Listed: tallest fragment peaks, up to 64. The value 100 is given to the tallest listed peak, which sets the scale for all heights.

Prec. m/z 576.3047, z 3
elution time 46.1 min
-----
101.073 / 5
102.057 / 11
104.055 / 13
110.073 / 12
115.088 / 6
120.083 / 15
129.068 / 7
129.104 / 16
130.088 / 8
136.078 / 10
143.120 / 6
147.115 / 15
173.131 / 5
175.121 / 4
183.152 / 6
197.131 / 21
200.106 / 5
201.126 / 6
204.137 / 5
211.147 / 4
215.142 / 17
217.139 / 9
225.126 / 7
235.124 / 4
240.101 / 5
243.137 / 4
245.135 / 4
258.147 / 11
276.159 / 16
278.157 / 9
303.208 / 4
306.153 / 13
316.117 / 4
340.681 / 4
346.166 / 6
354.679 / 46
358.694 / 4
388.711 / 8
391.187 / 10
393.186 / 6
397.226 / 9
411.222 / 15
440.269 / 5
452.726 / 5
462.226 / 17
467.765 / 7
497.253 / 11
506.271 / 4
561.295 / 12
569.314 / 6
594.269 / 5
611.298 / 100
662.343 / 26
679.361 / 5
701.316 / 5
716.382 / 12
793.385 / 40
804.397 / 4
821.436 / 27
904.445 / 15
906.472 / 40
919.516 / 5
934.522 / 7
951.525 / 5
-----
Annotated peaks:
y1	147.115
y2	276.159
y3	391.187
y4	462.226
y5	561.295
y6	662.343
y7	793.385
y8	906.472
b5	497.253
b6	611.298
b6++	306.153
b7++	354.679
b8	821.436
b8++	411.222
b9	934.522
b9++	467.765
y1-H2O	129.104
y1-NH3	130.088
y2-H2O	258.147
b6-NH3	594.269
b7-NH3++	346.166
TV-CO internal	173.131
PL-CO internal	183.152
TV internal	201.126
PL internal	211.147
IM-CO internal	217.139
IM internal	245.135
ADE internal	316.117
immonium E	102.057
immonium M	104.055
Possible peptides:
  GRPADNPLIMTVADEK | 0.99
Formula: C73H123N21O25S; Calculated mass: 1725.8720 Da; Matched intensity: 68%; Bond coverage: 11 of 15; Organism: Leuconostoc gasicomitatum; Neutral mass: 1725.892 Da; Order not shown by the fragments: G1-D5
Likely also present: ELEQTYDHVTSVGMFEHVGK [z=4] - y2 204.137, b2 243.137, y3 303.208, y4 440.269, y5 569.314, y6 716.382, y8 904.445

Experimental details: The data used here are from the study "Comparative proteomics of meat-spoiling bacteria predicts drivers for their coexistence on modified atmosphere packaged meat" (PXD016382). Recorded for this sample: material: bacterial cells; medium: meat simulation medium; time: exponential growth phase. enzyme=trypsin. Peptides were fragmented with HCD and the spectra were recorded on Q Exactive HF-X.